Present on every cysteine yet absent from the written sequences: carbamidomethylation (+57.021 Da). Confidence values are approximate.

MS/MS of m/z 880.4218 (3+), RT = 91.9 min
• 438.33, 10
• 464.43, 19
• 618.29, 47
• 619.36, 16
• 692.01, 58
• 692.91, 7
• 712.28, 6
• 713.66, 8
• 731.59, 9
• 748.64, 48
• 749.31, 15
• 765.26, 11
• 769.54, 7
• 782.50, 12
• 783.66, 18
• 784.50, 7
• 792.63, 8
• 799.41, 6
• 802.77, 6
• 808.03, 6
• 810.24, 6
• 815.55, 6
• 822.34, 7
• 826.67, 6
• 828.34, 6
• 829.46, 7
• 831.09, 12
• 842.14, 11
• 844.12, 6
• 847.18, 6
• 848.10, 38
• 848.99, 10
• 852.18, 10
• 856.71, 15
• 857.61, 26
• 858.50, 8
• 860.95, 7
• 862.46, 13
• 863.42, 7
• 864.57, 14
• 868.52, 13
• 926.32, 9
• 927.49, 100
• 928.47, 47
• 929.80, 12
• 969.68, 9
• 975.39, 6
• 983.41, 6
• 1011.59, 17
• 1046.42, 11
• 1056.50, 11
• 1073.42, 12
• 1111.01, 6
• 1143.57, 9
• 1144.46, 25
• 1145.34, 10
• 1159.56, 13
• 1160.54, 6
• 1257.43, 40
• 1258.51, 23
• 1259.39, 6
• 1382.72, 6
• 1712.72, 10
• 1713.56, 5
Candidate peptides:
- GSGS(ph)VDETLFALPAASEPVIPSSAEK (possible)
- GS(ph)GSVDETLFALPAASEPVIPSSAEK (possible)
Source protein: Reticulon-4 (Rtn4, Q99P72)
Protein positions: 164-189
Organism: Mus musculus
Precursor neutral mass: 2638.244 Da
Marked peaks (best match):
mz,ion
464.43,y9++
618.29,y6+
619.36,y6+ iso1
692.01,y14++
712.28,b7+
713.66,b14++
749.31,b15++
792.63,b16++
808.03,b17-H3PO4++
828.34,b9-H3PO4+
848.10,prec-H3PO4+++
856.71,b17++ or b18-H3PO4++
857.61,y17++
926.32,b9+
927.49,y9+
928.47,y9+ iso1
975.39,b10-H3PO4+
1011.59,b20++
1046.42,b11-H3PO4+
1056.50,y10+
1073.42,b10+
1143.57,y11+
1144.46,b11+
1145.34,b11+ iso1
1159.56,b12-H3PO4+
1160.54,b12-H3PO4+ iso1
1257.43,b12+
1258.51,b12+ iso1
1382.72,y14+
1712.72,b17+
1713.56,b17+ iso1

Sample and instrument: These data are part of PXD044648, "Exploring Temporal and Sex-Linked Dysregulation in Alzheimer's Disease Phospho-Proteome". Sample origin: Mus musculus. Sample details: material: hippocampus; time: 9 months of age; extract: TiO2-enriched phosphopeptides. Enzyme used for proteolysis: trypsin. Data were collected with CID fragmentation on LTQ Orbitrap Elite. Fragments were measured at unit resolution, so match them within 0.5 m/z.